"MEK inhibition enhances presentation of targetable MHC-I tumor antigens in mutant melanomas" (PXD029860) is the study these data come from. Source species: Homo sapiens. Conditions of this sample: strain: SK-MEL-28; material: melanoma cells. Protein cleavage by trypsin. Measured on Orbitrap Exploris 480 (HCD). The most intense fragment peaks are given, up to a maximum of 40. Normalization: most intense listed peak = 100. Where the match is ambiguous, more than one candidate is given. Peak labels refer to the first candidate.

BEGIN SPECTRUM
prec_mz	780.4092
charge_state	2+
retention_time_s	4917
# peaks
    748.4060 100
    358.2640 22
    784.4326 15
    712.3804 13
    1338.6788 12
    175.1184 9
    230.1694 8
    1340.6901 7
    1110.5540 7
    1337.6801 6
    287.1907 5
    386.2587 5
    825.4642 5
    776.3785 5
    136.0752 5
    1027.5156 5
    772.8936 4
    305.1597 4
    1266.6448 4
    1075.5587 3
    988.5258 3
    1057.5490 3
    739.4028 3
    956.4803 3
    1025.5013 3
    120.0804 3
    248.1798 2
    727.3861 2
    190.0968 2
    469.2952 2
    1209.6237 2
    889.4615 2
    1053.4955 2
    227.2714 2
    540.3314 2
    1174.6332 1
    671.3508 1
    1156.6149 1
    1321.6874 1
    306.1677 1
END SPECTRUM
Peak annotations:
120.0804,imm F
136.0752,imm Y
175.1184,y1
230.1694,whole tag
287.1907,b1
305.1597,y2-NH3
358.2640,a2
386.2587,b2
469.2952,b3-CH4SO
540.3314,b4-CH4SO
671.3508,y5
712.3804,b6-CH4SO
748.4060,prec-CH4SO(2+)
776.3785,b6
784.4326,y6
825.4642,b7-CH4SO
889.4615,b7
956.4803,y8
988.5258,b8-CH4SO
1027.5156,y9
1075.5587,b9-CH4SO
1110.5540,y10-CH4SO
1174.6332,b10-CH4SO
1209.6237,y11-CH4SO
1321.6874,b11-CH4SO
Proposed sequence: (+229.16)-GVM(+15.99)AGDIYSVFR
Conf.: near certain
Lower-ranked matches: -
Chemical formula: C67[13C]4H111N16[15N]O20S; Monoisotopic mass: 1558.8017 Da; Explained intensity: 81%; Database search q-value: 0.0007; Protein match: Perilipin-2 (PLIN2, Q99541); Protein positions: 347-358; Species: Homo sapiens; Observed mass: 1558.804 Da; Cleavage: one end was not made by the enzyme